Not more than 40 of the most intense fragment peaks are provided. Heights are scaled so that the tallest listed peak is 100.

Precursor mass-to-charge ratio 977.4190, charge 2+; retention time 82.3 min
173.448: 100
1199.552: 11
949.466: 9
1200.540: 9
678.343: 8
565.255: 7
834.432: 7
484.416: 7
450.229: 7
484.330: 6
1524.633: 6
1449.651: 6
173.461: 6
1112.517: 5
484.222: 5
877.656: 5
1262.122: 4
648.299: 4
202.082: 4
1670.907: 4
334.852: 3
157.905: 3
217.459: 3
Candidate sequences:
1. NSSSESYSYDGVLDTSSR	99%
Modifications: none | Elemental formula: C79H120N22O36 | Calculated mass: 1952.8236 Da | Precursor mass error: -0.1 ppm | Share of listed intensity explained: 28% | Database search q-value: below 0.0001 | Protein: SIMPL domain-containing protein (WMQ36_09425, A0ABV1D613) | Residues: 217-234 | Protein's organism: Enterocloster hominis | Neutral mass: 1952.823 Da | Order not shown by the fragments: N1-S2, S3-E5, S6-Y7, G11-V12, T15-R18
Peak labels:
202.082 → b2
450.229 → y4
565.255 → y5
678.343 → y6
834.432 → y8
949.466 → y9
1112.517 → y10
1199.552 → y11
1449.651 → y13

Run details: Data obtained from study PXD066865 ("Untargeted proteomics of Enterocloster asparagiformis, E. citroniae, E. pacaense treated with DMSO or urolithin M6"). Experimental condition: material: cell lysate; treatment: vehicle (DMSO); time: 4 h. The peptides result from digestion with trypsin. Measurements were performed with Orbitrap Fusion as the instrument.